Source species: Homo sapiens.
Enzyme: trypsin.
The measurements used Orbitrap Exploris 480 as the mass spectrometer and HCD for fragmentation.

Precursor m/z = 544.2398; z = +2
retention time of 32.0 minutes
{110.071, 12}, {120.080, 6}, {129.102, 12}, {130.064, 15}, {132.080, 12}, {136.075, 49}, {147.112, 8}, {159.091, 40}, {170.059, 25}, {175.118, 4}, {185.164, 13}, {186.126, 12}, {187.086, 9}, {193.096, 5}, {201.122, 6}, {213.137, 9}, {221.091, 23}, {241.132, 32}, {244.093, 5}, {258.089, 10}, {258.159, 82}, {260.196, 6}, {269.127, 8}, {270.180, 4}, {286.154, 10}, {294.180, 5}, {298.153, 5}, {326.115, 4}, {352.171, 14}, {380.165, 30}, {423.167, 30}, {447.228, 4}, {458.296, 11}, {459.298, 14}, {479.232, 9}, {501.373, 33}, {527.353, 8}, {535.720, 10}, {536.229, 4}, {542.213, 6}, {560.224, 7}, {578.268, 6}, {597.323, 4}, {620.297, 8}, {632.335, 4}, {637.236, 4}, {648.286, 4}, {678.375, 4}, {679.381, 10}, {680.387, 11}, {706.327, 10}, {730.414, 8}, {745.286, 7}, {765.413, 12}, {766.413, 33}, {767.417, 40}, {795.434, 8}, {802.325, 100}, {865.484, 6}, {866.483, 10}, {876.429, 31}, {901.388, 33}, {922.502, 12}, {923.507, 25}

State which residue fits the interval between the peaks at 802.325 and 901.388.
The gap equals 99.063 and corresponds to valine (V), which has a residue mass of 99.068.

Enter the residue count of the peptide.
Peptide length = 9 residues.

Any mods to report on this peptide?
Yep: carbamidomethylation on C8.

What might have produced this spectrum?
WVGGQHPC[Carbamidomethyl]F, probability 99%

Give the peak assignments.
imm(H) at 110.071, imm(F) at 120.080, imm(W) at 159.091, a2 at 258.159, b2 at 286.154, y2 at 326.115, int. GGQH at 380.165, y3 at 423.167, prec-NH3^2 at 535.720, y4-H2O at 542.213, y4 at 560.224, b6-NH3 at 648.286, y7 at 802.325, y8 at 901.388

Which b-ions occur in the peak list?
b2.